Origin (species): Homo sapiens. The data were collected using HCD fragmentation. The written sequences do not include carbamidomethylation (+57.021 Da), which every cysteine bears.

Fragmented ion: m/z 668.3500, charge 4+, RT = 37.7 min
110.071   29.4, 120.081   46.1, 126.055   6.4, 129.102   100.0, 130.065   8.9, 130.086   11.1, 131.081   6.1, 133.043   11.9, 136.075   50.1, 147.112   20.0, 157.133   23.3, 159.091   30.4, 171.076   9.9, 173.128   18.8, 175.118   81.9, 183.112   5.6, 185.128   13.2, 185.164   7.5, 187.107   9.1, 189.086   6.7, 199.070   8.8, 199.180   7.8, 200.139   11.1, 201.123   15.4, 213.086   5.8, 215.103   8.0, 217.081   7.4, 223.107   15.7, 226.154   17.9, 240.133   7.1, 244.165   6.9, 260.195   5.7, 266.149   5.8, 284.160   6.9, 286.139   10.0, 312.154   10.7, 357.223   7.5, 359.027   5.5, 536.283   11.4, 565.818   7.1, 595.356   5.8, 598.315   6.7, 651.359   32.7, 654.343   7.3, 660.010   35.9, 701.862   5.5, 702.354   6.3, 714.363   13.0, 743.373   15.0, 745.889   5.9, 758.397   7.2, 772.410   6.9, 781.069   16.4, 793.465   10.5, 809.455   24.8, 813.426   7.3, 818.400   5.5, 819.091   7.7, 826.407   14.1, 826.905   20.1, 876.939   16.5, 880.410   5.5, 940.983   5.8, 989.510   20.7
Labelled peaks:
147.11,y_1
565.82,y_10++
745.89,y_13++
876.94,y_15++
940.98,y_16++
989.51,y_17++
660.01,y_17+++
714.36,y_18+++
743.37,y_19+++
781.07,y_20+++
217.08,b_2
129.10,y_1-H2O
130.09,y_1-NH3
199.07,b_2-H2O
312.15,b_3-H2O
189.09,a_2
110.07,immonium H
120.08,immonium F
133.04,immonium C(cam)
136.08,immonium Y
Proposed sequence: ESILSYPKDFTCVHQALKGFTTK
Confidence: highly likely, 90%
Modifications: only the fixed ones | Mass error: +6.9 ppm | Bonds covered: 10 of 22 | From protein: Plasma protease C1 inhibitor (SERPING1, P05155) | Residues: 194-216 | Taxon: Homo sapiens